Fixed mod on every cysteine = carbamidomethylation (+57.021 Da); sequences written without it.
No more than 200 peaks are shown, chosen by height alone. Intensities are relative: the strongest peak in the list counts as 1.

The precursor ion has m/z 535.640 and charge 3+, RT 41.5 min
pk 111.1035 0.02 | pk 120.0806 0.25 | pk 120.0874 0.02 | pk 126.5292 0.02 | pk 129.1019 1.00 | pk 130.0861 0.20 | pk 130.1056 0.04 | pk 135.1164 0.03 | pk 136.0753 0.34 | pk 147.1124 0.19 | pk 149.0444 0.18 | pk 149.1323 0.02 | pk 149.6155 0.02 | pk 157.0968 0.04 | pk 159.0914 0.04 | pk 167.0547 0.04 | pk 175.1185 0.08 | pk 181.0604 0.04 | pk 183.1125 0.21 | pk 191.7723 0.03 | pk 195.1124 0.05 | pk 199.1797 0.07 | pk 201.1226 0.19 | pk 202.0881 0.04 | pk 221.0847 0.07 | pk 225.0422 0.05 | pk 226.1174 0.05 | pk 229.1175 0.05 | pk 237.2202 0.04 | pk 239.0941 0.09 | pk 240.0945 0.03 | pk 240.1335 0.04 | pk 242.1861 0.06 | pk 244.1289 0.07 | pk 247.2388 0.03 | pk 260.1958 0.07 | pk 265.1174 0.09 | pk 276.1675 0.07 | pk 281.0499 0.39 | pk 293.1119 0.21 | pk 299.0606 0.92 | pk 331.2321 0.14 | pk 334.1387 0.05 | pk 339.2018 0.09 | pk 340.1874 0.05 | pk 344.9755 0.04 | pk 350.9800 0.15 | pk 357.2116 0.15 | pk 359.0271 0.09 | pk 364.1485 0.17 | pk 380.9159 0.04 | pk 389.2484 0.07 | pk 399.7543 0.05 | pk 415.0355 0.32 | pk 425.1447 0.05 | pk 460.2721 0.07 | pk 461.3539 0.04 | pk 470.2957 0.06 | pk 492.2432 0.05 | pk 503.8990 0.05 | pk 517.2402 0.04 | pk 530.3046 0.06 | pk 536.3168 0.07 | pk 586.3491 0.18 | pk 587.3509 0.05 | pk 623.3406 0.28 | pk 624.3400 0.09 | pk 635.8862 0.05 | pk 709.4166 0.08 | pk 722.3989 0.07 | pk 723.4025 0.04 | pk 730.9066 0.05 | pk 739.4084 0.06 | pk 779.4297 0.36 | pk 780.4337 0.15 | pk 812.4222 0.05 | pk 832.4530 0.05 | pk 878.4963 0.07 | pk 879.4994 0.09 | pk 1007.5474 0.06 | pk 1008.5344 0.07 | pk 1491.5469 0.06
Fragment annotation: 147.1124 y(1) +K, 260.1958 y(2) +L, 331.2321 y(3) +A, 460.2721 y(4) +E, 623.3406 y(5) +Y, 722.3989 y(6) +V, 779.4297 y(7) +G, 878.4963 y(8) +V, 1007.5474 y(9) +E, 129.1019 y(1)-H2O, 130.0861 y(1)-NH3, 242.1861 y(2)-H2O, 339.2018 KEV-H2O internal, 357.2116 KEV internal, 364.1485 YEA internal, 136.0753 Y immonium, 130.1056 y(1)-H2O isotope, 624.3400 y(5) isotope, 723.4025 y(6) isotope, 780.4337 y(7) isotope
Leading candidate: [Carbamyl]-KLQGKEVGVYEALK
Est. probability: 80%
Could also be: KLQGK[Carbamyl]EVGVYEALK, 5%
The peaks do not settle the modification site.
Protein match: Malate dehydrogenase, cytoplasmic (MDH1, P40925)
Organism: Homo sapiens
Measured neutral mass: 1603.898 Da

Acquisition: Sampled organism(s): Homo sapiens. How were the ions fragmented? By HCD.